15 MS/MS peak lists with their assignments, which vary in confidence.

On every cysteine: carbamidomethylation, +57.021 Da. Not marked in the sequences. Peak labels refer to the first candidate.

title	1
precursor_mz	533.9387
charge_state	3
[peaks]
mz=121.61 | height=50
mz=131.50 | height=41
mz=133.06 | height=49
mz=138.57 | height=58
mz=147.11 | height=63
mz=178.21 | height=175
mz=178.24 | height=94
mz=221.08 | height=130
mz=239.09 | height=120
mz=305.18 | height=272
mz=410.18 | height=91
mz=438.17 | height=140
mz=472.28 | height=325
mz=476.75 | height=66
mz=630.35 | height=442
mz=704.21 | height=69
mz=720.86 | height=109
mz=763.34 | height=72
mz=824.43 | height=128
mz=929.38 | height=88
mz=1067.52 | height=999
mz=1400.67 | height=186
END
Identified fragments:
147.11,y1+
630.35,y6+
1067.52,b9+
Putative peptide: DLIFESQHPSGLEK
Match confidence: low, 60%

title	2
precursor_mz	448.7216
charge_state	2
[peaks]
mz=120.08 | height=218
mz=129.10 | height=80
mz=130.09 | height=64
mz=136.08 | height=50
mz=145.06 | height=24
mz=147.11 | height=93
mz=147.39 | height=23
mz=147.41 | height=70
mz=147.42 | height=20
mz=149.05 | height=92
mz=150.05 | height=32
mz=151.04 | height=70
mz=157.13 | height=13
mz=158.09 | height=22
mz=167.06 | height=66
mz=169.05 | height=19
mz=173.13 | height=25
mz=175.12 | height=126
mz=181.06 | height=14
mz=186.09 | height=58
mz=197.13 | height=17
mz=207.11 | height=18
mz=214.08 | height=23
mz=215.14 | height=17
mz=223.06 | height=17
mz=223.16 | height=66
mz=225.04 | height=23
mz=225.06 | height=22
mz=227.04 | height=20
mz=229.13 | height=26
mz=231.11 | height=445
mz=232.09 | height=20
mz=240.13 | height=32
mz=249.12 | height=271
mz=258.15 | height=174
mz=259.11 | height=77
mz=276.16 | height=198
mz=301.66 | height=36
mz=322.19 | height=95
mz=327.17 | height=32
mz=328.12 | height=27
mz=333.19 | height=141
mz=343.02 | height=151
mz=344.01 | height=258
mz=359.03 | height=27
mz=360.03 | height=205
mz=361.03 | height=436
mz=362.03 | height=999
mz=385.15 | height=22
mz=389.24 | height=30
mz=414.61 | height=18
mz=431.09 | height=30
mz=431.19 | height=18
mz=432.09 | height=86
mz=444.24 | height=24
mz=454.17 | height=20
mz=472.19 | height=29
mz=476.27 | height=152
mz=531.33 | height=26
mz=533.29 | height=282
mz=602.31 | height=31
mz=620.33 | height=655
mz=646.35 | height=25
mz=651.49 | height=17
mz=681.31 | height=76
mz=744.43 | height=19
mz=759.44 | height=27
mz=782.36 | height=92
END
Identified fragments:
147.11,y1+
276.16,y2+
389.24,y3+
476.27,y4+
533.29,y5+
620.33,y6+
129.10,y1-H2O+
130.09,y1-NH3+
258.15,y2-H2O+
602.31,y6-H2O+
301.66,y6-H2O++
259.11,b2-H2O+
249.12,a2+
214.08,internal-SGS-H2O
232.09,internal-SGS
120.08,imm F
Putative peptide: EFSGSIEK
Match confidence: very high, 98%
Modifications: none | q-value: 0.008

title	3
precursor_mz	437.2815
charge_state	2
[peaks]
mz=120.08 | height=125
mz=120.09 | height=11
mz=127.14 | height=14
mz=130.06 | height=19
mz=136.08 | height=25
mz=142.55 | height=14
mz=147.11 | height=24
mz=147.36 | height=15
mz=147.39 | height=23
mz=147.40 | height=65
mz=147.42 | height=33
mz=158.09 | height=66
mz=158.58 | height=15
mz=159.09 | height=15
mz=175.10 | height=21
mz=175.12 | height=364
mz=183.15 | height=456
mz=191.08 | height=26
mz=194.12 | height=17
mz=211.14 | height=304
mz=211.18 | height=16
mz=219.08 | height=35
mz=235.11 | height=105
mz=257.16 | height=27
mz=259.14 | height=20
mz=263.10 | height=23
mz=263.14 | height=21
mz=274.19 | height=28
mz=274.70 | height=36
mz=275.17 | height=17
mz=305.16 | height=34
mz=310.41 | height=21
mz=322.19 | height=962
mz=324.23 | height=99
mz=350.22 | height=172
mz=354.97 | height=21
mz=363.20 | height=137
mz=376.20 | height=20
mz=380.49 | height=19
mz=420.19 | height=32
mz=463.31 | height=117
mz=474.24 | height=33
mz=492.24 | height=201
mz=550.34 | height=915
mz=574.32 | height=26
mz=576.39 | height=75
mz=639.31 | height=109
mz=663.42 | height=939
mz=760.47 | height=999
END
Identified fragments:
175.12,y1+
274.19,y2+
550.34,y4+
663.42,y5+
760.47,y6+
211.14,b2+
324.23,b3+
158.09,y1-NH3+
257.16,y2-NH3+
183.15,a2+
263.14,internal-YV
136.08,imm Y
Putative peptide: LPLLYVR
Match confidence: moderate, 75%

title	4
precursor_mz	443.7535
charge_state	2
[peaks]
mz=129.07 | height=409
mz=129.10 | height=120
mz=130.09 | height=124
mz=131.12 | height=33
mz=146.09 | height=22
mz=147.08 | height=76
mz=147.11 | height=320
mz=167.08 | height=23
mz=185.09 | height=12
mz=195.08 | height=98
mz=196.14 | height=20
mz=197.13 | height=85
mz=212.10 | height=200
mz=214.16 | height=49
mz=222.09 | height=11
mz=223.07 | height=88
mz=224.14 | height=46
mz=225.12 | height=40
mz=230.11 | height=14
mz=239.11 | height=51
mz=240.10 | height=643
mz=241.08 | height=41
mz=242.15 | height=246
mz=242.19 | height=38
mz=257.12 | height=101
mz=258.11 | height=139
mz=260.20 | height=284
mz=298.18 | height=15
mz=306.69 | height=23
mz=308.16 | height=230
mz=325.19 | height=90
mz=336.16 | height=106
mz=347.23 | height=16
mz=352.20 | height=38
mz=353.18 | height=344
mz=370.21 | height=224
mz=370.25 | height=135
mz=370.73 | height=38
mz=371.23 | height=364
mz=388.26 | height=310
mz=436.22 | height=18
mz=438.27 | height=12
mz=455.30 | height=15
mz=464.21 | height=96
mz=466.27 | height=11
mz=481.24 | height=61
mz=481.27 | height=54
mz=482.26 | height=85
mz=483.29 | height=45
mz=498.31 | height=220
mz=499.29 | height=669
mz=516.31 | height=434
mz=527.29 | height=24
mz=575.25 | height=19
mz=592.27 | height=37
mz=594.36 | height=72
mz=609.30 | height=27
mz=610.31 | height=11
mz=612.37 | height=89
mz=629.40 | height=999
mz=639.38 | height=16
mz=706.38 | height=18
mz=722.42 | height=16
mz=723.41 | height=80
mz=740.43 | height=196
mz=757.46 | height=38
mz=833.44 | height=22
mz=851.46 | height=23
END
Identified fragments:
147.11,y1+
260.20,y2+
388.26,y3+
516.31,y4+
629.40,y5+
757.46,y6+
258.11,b2+
129.10,y1-H2O+
130.09,y1-NH3+
242.19,y2-H2O+
370.25,y3-H2O+
371.23,y3-NH3+
498.31,y4-H2O+
499.29,y4-NH3+
612.37,y5-NH3+
306.69,y5-NH3++
740.43,y6-NH3+
240.10,b2-H2O+
241.08,b2-NH3+
353.18,b3-H2O+
481.24,b4-H2O+
609.30,b5-H2O+
230.11,a2+
214.16,internal-QL-CO
242.15,internal-QL
257.12,internal-QQ
370.21,internal-QLQ
483.29,internal-LQQL
Putative peptide: EQLQQLK
Match confidence: very high, 98%
Modifications: none | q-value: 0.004

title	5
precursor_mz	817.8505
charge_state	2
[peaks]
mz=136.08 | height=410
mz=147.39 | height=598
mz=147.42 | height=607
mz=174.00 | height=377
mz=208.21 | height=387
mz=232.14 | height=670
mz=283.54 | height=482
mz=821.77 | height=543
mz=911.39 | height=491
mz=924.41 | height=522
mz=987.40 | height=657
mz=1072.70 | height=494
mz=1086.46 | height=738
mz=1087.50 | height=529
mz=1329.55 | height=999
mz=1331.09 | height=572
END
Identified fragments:
1086.46,y9+
1329.55,b11+
Putative peptide: TCRMSMSM(+15.99)TNIMR
Match confidence: very low, 15%
Runners-up: TCRM(+15.99)SMSMTNIMR - very low, 15%; TCRMSM(+15.99)SMTNIMR - very low, 10%; TCRMSMSMTNIM(+15.99)R - very low, 5%

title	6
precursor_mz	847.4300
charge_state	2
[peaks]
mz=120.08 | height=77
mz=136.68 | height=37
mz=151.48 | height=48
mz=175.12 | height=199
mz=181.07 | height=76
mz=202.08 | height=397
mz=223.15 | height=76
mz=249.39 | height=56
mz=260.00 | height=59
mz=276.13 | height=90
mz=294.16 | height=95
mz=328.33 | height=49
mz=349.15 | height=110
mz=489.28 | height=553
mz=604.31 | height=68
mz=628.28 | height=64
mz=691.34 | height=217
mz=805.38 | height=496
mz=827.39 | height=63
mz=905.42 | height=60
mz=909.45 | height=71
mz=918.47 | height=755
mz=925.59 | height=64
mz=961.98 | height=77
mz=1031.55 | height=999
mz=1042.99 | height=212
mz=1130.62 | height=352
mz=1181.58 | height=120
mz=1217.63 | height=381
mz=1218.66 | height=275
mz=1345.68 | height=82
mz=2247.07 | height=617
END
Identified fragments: -
Putative peptide: unidentified

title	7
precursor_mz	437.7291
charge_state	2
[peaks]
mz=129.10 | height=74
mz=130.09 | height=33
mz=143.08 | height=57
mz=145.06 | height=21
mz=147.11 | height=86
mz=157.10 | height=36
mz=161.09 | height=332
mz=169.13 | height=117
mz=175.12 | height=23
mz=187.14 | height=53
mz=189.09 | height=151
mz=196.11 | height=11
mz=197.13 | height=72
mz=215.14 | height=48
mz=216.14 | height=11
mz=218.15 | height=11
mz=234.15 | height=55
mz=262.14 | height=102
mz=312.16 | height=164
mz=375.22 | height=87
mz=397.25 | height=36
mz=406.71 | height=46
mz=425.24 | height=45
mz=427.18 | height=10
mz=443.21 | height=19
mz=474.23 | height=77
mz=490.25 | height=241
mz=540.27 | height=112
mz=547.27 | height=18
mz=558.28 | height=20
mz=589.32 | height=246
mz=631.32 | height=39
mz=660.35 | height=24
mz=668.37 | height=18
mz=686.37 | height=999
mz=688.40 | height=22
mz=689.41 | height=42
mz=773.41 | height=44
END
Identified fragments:
147.11,y1+
262.14,y2+
375.22,y3+
490.25,y4+
589.32,y5+
686.37,y6+
773.41,y7+
189.09,b2+
129.10,y1-H2O+
130.09,y1-NH3+
668.37,y6-H2O+
161.09,a2+
169.13,internal-PV-CO
197.13,internal-PV
312.16,internal-PVD
425.24,internal-PVDL
443.21,internal-VDLD
540.27,internal-PVDLD
Putative peptide: TSPVDLDK
Match confidence: very high, 99%
Modifications: none | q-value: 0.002

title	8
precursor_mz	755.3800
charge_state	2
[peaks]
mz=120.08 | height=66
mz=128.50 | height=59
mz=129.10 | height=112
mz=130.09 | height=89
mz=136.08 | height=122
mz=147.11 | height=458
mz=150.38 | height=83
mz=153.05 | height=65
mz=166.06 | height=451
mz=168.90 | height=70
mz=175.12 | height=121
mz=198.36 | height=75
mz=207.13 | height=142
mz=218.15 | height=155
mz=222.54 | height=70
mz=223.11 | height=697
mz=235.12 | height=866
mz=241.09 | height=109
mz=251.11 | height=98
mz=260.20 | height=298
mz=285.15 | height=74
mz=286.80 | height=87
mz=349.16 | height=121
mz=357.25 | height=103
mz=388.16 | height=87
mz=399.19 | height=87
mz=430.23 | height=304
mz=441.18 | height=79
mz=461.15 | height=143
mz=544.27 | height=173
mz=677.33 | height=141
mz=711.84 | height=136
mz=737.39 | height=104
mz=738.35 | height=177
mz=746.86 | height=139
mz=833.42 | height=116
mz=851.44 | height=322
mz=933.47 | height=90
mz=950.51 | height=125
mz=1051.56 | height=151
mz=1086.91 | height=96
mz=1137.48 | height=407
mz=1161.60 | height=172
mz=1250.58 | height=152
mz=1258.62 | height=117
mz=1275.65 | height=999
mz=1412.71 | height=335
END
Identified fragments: -
Putative peptide: unknown

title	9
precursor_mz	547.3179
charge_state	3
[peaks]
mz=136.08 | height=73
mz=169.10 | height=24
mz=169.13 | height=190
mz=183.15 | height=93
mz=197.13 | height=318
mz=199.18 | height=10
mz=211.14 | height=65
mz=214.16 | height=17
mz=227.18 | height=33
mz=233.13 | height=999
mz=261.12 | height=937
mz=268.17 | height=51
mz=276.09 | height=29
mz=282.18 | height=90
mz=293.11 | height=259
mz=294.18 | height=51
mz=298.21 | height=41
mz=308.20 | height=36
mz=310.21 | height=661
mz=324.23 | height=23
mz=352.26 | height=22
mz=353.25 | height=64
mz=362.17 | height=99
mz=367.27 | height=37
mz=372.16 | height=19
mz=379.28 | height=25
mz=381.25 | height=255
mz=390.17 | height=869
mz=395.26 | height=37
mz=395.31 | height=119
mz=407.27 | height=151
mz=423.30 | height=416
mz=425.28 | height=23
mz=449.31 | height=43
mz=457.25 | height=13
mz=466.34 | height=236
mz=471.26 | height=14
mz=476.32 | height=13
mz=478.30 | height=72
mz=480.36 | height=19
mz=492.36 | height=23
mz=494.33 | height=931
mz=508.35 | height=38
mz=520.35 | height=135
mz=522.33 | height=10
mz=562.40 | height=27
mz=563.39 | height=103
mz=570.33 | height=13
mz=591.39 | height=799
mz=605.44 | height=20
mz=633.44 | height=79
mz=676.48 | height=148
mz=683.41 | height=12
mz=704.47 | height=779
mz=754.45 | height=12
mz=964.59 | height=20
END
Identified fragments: -
Putative peptide: no reliable match

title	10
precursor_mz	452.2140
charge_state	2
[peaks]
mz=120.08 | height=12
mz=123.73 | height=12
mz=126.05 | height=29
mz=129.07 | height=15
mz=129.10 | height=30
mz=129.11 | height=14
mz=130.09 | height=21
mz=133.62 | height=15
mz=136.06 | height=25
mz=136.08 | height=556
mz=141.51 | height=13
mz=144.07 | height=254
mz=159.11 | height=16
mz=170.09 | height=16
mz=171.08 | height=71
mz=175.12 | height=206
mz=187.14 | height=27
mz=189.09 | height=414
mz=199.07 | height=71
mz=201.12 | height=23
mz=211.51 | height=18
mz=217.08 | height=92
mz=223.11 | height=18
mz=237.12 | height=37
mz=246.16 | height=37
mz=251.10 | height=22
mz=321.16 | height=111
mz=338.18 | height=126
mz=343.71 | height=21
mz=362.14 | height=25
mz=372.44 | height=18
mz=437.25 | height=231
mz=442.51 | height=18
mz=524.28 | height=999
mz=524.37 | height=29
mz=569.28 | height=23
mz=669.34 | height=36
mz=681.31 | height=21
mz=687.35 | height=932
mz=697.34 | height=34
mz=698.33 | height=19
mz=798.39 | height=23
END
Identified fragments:
175.12,y1+
338.18,y2+
437.25,y3+
524.28,y4+
687.35,y5+
217.08,b2+
321.16,y2-NH3+
669.34,y5-H2O+
199.07,b2-H2O+
362.14,b3-H2O+
189.09,a2+
223.11,internal-YS-CO
251.10,internal-YS
129.11,imm R
136.08,imm Y
Putative peptide: DTYSVYR
Match confidence: high, 85%
Modifications: none | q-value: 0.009

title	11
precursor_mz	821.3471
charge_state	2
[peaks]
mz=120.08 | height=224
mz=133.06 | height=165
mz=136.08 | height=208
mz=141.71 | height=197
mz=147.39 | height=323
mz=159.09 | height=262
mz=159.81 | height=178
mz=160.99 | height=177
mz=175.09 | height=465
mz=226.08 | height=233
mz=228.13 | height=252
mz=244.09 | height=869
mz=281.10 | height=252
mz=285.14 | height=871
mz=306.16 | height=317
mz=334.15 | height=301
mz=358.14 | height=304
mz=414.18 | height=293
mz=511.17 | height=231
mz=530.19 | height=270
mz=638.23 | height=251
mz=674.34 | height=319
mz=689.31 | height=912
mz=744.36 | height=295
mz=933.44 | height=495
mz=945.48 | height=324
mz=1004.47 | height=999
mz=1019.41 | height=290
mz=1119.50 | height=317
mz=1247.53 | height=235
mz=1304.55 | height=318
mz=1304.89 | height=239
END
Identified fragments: -
Putative peptide: unknown

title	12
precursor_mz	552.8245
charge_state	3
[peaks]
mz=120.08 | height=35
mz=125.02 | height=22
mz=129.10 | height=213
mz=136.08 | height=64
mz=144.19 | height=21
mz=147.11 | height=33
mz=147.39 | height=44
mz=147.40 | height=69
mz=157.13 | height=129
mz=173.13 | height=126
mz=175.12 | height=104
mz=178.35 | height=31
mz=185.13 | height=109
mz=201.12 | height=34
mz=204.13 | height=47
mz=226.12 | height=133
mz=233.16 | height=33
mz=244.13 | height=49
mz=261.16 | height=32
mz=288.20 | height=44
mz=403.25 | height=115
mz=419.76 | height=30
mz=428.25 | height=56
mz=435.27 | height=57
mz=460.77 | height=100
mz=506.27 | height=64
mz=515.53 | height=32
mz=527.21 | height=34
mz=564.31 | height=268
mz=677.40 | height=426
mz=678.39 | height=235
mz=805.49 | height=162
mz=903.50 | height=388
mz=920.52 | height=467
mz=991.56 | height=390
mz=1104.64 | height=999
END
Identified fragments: -
Putative peptide: unidentified

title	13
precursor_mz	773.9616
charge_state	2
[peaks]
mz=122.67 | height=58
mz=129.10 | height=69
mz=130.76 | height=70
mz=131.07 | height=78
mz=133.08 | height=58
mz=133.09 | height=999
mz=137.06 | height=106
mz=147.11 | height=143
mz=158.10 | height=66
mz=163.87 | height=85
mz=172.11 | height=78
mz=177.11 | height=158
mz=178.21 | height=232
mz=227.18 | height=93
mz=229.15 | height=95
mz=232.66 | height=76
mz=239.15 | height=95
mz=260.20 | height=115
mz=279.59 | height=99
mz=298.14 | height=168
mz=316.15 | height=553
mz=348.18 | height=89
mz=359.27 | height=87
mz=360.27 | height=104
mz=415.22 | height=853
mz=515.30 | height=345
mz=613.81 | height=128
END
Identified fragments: -
Putative peptide: not identified

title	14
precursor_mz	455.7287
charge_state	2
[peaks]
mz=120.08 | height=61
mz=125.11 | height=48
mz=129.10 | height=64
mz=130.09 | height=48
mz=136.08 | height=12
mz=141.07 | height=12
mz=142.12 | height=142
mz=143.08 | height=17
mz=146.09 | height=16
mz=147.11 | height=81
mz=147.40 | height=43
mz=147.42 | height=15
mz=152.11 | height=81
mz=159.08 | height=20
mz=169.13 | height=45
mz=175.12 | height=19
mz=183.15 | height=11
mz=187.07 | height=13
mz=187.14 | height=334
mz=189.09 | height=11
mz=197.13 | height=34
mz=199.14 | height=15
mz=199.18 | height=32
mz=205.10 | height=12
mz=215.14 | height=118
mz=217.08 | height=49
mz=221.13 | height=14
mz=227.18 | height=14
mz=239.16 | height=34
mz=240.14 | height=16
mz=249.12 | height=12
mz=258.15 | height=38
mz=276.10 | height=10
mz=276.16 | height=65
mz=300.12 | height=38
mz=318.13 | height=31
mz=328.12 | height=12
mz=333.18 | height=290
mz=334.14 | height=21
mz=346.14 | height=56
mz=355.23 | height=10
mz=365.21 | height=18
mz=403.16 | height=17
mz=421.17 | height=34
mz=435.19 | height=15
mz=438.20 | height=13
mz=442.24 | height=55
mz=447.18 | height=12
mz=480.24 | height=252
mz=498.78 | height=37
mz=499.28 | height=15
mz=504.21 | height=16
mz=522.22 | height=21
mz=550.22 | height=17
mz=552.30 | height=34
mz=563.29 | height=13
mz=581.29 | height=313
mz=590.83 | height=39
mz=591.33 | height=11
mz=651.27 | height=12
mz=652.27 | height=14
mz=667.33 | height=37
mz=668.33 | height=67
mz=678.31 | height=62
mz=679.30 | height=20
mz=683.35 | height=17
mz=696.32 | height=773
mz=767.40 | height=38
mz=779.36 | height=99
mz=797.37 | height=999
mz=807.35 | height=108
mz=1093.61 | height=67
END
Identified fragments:
147.11,y1+
276.16,y2+
333.18,y3+
480.24,y4+
581.29,y5+
696.32,y6+
797.37,y7+
215.14,b2+
129.10,y1-H2O+
130.09,y1-NH3+
258.15,y2-H2O+
563.29,y5-H2O+
678.31,y6-H2O+
679.30,y6-NH3+
779.36,y7-H2O+
197.13,b2-H2O+
187.14,a2+
159.08,internal-GE-CO
187.07,internal-GE
189.09,internal-TD-CO
205.10,internal-FG
217.08,internal-TD
221.13,internal-TF-CO
249.12,internal-TF
300.12,internal-TDT-H2O
318.13,internal-TDT
334.14,internal-FGE
421.17,internal-DTFG
435.19,internal-TFGE
120.08,imm F
Putative peptide: LTDTFGEK
Match confidence: very high, 99%
Modifications: none | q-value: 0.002

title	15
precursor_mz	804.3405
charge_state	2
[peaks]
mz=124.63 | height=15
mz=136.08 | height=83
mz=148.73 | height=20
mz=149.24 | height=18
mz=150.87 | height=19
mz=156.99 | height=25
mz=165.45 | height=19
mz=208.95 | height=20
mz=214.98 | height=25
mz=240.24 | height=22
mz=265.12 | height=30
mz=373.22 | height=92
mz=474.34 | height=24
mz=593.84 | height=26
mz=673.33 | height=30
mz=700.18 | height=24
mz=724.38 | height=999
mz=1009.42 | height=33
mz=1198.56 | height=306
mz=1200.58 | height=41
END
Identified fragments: -
Putative peptide: unidentified

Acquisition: The study covers Spodoptera frugiperda and Trichoplusia ni. Enzyme: trypsin. Where isotope peaks gave a fragment's charge, it was converted to its singly charged m/z.